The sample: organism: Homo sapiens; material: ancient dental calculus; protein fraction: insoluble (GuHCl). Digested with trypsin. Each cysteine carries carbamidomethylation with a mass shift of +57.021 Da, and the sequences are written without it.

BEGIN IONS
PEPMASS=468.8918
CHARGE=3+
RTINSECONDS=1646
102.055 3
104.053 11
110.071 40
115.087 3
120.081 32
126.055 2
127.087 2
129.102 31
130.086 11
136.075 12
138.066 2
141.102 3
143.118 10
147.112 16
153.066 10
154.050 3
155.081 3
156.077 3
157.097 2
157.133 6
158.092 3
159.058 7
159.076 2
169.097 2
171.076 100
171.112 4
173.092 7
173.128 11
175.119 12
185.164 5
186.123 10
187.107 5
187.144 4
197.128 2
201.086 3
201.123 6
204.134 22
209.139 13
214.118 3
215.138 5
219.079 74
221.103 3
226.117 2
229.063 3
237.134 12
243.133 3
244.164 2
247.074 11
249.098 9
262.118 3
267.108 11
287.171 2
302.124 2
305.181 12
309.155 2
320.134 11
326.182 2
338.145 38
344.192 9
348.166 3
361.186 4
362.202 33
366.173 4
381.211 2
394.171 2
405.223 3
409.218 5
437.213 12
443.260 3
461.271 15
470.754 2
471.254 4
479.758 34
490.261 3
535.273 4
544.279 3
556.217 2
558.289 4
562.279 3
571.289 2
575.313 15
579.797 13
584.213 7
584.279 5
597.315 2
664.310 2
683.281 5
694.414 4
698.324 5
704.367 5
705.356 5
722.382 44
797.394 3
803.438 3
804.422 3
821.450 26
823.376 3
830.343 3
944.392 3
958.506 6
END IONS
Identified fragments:
m/z 147.11: y1 +K
m/z 204.13: y2 +G
m/z 305.18: y3 +T
m/z 362.20: y4 +G
m/z 461.27: y5 +V
m/z 575.31: y6 +N
m/z 722.38: y7 +F
m/z 821.45: y8 +V
m/z 958.51: y9 +H
m/z 479.76: y9 2+
m/z 544.28: y10 2+ +E
m/z 579.80: y11 2+ +A
m/z 247.07: b2 +DM
m/z 584.21: b5 +AEH
m/z 683.28: b6 +V
m/z 830.34: b7 +F
m/z 944.39: b8 +N
m/z 129.10: y1-H2O
m/z 130.09: y1-NH3
m/z 186.12: y2-H2O
m/z 187.11: y2-NH3
m/z 287.17: y3-H2O
m/z 344.19: y4-H2O
m/z 173.09: y4-NH3 2+
m/z 443.26: y5-H2O
m/z 558.29: y6-NH3
m/z 704.37: y7-H2O
m/z 705.36: y7-NH3
m/z 803.44: y8-H2O
m/z 804.42: y8-NH3
m/z 470.75: y9-H2O 2+
m/z 535.27: y10-H2O 2+
m/z 571.29: y11-NH3 2+
m/z 229.06: b2-H2O
m/z 219.08: a2
m/z 556.22: a5
m/z 157.10: int VG
m/z 159.08: int GT
m/z 201.09: int AE
m/z 209.14: int HV-CO
m/z 214.12: int NV
m/z 237.13: int HV
m/z 249.10: int EH-H2O
m/z 262.12: int FN
m/z 267.11: int EH
m/z 320.13: int AEH-H2O
m/z 338.15: int AEH
m/z 361.19: int VFN
m/z 437.21: int AEHV
m/z 102.06: imm. E
m/z 104.05: imm. M
m/z 110.07: imm. H
m/z 120.08: imm. F
Top candidate: DMAEHVFNVGTGK - 99%
Theoretical neutral mass: 1403.6503 Da; Bond coverage: 11 of 12; Neutral mass: 1403.654 Da